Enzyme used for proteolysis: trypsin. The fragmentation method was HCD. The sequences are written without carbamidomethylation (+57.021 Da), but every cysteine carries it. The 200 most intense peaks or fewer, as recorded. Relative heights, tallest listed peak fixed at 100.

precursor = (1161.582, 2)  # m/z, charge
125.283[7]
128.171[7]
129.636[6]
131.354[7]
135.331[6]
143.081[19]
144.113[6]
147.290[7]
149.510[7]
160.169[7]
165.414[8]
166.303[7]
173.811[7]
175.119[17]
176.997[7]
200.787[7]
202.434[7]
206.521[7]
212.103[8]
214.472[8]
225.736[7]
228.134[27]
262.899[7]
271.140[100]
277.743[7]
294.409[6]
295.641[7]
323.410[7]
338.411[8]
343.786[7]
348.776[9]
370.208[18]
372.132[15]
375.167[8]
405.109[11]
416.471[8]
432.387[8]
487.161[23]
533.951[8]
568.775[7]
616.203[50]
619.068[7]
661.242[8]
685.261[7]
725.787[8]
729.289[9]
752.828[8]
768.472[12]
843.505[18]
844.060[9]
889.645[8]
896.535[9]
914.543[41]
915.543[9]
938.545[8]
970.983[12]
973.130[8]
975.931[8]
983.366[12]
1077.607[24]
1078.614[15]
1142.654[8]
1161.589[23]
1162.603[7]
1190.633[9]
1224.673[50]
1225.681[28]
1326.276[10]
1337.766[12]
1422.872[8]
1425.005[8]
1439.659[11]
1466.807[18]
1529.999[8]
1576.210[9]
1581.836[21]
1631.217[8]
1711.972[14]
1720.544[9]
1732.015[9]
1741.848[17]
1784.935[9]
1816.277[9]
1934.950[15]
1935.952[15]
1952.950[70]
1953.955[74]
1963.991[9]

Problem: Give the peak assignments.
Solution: b1 (143.081), y1 (175.119), int PN (212.103), int QV (228.134), b2 (271.140), b3 (370.208), int PNC (372.132), int CDE (405.109), int PNCD (487.161), int PNCDE (616.203), int PNCDEI (729.289), y7-18 (768.472), y8 (843.505), y9-18 (896.535), y9 (914.543), y9 iso1 (915.543), y10 (1077.607), y10 iso1 (1078.614), prec^2 (1161.589), y11 (1224.673), y11 iso1 (1225.681), y12 (1337.766), y13 (1466.807), y14 (1581.836), y15 (1741.848), y17-18 (1934.950), y17-18 iso1 (1935.952), y17 (1952.950), y17 iso1 (1953.955)

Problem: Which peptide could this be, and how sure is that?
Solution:
1. (+43.01)-VQVPNCDEIFYAGTGNLLLR, probability 0.99

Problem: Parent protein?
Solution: Coatomer subunit alpha (COPA, P53621), residues 448 to 467.

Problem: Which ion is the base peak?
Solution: m/z 271.140 is assigned as b2, that is, the first 2 residues (VQ), charge 1+.

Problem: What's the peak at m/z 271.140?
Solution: The m/z 271.140 peak is b2, meaning the first 2 residues (VQ), charge 1+.